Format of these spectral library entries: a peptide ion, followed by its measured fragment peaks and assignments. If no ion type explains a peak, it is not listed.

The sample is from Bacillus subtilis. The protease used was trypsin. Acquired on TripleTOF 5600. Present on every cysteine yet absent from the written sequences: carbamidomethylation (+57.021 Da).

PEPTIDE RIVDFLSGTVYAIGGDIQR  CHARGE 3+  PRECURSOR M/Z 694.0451
286.1433 22 y5-NH3²⁺
369.2569 11 b3
399.2292 11 y3-NH3
416.2631 70 y3
467.2602 20 b4-NH3
484.2795 65 b4
486.2670 11 b9-H2O²⁺
588.2998 31 y5
628.3055 13 y6-NH3
631.3506 73 b5
645.3312 100 y6
744.4269 27 b6
758.4060 36 y7
829.4469 47 y8
831.4790 28 b7
888.4923 28 b8
971.5336 44 b9-H2O
989.5488 25 b9
1088.6316 23 b10
Confidence: 99%